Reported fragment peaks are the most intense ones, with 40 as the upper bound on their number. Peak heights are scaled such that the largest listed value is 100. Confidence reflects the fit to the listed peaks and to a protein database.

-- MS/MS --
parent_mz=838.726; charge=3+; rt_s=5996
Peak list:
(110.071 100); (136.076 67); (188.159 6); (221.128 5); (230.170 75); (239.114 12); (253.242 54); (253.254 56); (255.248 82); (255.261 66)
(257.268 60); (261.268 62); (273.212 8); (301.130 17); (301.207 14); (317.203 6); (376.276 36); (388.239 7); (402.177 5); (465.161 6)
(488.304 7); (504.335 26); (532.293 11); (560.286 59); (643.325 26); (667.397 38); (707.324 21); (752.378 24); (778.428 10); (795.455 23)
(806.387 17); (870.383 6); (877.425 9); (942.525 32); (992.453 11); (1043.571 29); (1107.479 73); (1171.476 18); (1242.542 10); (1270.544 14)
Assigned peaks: {"376.28": "y1", "504.34": "y2", "667.40": "y3", "795.46": "y4", "942.53": "y5", "1043.57": "y6", "1107.48": "y16 2+", "301.21": "b1", "388.24": "b2", "560.29": "b4", "707.32": "b5", "870.38": "b6", "1171.48": "b9", "778.43": "y4-NH3", "643.33": "b5-CH4SO", "806.39": "b6-CH4SO", "877.43": "b7-CH4SO", "992.45": "b8-CH4SO", "1270.54": "b10-CH4SO", "273.21": "a1", "532.29": "a4", "239.11": "HT internal", "301.13": "YH internal", "402.18": "YHT internal", "465.16": "YADD internal", "110.07": "imm(H)", "136.08": "imm(Y)", "230.17": "intact tag"}
Possible peptides: {"[TMT6plex]-ASGDM[Oxidation]YADDYHTFQYQK[TMT6plex]": "near certain, 99%"}
Monoisotopic mass: 2513.1575 Da
Share of listed intensity explained: 64%
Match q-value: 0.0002
Neutral mass: 2513.156 Da
Residues whose order the peaks leave open: G3-D4, A7-D9, Y10-H11

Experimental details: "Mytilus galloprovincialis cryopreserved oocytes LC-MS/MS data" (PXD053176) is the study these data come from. Sample from Mytilus galloprovincialis. Recorded for this sample: material: oocytes; multiplexed conditions: seawater control, DMSO 1.5 M, ethylene glycol 1.5 M, each cryoprotectant with flash freezing or monitored slow freezing; fraction: 3. Digestion of the proteins employed trypsin. Mass spectrometer used: LTQ Orbitrap Elite.